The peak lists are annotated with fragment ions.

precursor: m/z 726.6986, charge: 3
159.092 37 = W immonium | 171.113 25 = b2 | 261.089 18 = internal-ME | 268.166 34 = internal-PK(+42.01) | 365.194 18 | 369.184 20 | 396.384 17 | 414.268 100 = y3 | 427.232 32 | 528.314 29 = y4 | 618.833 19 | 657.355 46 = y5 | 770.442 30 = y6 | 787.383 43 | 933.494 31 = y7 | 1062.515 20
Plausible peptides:
#1 GIIWGEDTLMEYLENPK(+42.01)K	85%
Modifications: acetylation on K17; Elemental formula: C99H152N22O31S; Calculated mass: 2177.0715 Da; Precursor mass error: +1.2 ppm; Explained intensity: 67%; Bonds covered: 6 of 17; Protein: Cytochrome c (CYCS, P99999); Precursor neutral mass: 2177.074 Da

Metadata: Derived from Homo sapiens. Sample details: strain: SGBS; material: differentiating adipocytes (cells); treatment: adipogenic differentiation; extract: acetyl-lysine immunoaffinity enriched peptides. Proteins were proteolysed with trypsin. Tandem mass spectra were obtained on Q Exactive HF.